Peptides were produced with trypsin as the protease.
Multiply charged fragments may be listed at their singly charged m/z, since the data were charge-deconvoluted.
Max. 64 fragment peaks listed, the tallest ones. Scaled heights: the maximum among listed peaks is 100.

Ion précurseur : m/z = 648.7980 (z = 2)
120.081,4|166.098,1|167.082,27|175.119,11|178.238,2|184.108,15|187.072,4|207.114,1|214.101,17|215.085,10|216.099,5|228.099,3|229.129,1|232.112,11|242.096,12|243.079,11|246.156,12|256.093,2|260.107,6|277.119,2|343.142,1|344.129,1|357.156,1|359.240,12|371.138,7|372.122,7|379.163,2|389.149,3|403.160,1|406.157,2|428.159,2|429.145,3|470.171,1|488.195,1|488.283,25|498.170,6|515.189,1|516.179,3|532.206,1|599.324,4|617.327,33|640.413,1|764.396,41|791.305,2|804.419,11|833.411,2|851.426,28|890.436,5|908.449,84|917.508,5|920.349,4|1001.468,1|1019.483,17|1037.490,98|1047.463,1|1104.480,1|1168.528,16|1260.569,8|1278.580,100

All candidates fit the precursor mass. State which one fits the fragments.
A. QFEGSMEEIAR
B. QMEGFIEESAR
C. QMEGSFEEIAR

Answer: C
Count of matched b and y ions: 6 for A, 8 for B and 12 for C.

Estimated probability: 0.99
What each peak is:
ion	m/z
imm F	120.08
y1	175.12
int(EG)	187.07
y2-NH3	229.13
a2	232.11
b2-H2O	242.10
b2-NH3	243.08
y2	246.16
b2	260.11
int(FE)	277.12
y3	359.24
b3-H2O	371.14
b3-NH3	372.12
b3	389.15
b4-H2O	428.16
b4-NH3	429.15
y4	488.28
b5-H2O	515.19
b5-NH3	516.18
y5	617.33
y6	764.40
b7-H2O	791.31
y7-H2O	833.41
y7	851.43
y8-H2O	890.44
y8	908.45
b8-H2O	920.35
y9-H2O	1019.48
y9	1037.49
y10	1168.53